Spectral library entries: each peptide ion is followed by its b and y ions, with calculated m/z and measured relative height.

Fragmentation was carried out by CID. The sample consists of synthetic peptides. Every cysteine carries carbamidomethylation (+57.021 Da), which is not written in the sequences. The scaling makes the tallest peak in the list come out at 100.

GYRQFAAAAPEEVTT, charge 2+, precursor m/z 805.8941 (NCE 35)
320.182 1 y3
377.193 1 b3
433.219 1 b8++
449.224 1 y4
505.252 1 b4
517.264 1 b10++
578.267 1 y5
581.786 1 b11++
646.307 11 b12++
652.320 6 b5
675.320 71 y6
695.841 28 b13++
695.852 28 y13++
723.357 11 b6
746.357 63 y7
746.365 63 b14++
777.383 1 y14++
794.394 6 b7
817.394 4 y8
865.432 43 b8
888.431 6 y9
936.469 100 b9
959.468 4 y10
1033.521 1 b10
1106.536 1 y11
1162.564 3 b11
1234.595 1 y12
1291.607 5 b12
1390.675 9 b13
1390.696 9 y13
1491.723 1 b14

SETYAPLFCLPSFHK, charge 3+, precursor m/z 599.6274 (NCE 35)
217.082 25 b2
284.172 1 y2
308.166 8 y5++
318.130 13 b3
364.708 3 y6++
431.240 1 y3
444.723 3 y7++
481.193 9 b4
518.258 5 y8++
518.272 5 y4
552.230 6 b5
615.325 48 y5
623.326 67 y10++
658.845 69 y11++
728.409 6 y6
740.376 100 y12++
762.367 2 b7
825.885 3 b14++
855.421 3 y14++
888.440 6 y7
909.435 1 b8
1035.508 1 y8
1069.466 1 b9
1148.592 1 y9
1182.550 1 b10
1245.645 1 y10
1316.682 1 y11

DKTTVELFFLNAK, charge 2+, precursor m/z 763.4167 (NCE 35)
218.150 1 y2
244.129 11 b2
332.193 10 y3
345.177 9 b3
370.211 1 y6++
394.213 1 b7++
445.277 12 y4
446.225 7 b4
491.274 1 y8++
541.282 1 b9++
545.293 20 b5
591.332 1 y10++
592.345 32 y5
597.824 1 b10++
641.856 3 y11++
674.336 9 b6
690.364 2 b12++
705.903 46 y12++
739.414 46 y6
787.420 15 b7
852.498 38 y7
934.488 17 b8
981.540 100 y8
1080.609 34 y9
1081.556 27 b9
1181.656 52 y10
1194.641 14 b10
1282.704 60 y11
1308.683 5 b11
1379.721 5 b12

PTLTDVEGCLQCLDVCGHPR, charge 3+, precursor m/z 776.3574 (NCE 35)
272.172 14 y2
312.192 3 b3
313.645 1 y5++
363.179 5 y6++
409.231 3 y3
413.239 3 b4
420.693 2 y7++
466.252 11 y4
477.235 2 y8++
528.266 16 b5
557.250 8 y9++
621.279 1 y10++
626.283 18 y5
627.335 13 b6
677.821 7 y11++
725.351 14 y6
756.377 18 b7
757.837 14 y12++
786.347 11 y13++
813.399 3 b8
840.378 19 y7
850.869 44 y14++
900.403 49 y15++
953.462 11 y8
957.916 59 y16++
973.430 7 b9
1008.440 100 y17++
1028.450 18 b18++
1076.977 2 b19++
1086.514 3 b10
1113.493 15 y9
1115.506 36 y19++
1214.572 2 b11
1241.551 6 y10
1354.635 1 y11
1374.603 1 b12
1487.687 1 b13
1514.666 1 y12
1571.688 1 y13
1602.714 3 b14
1701.782 2 b15
1918.834 1 b17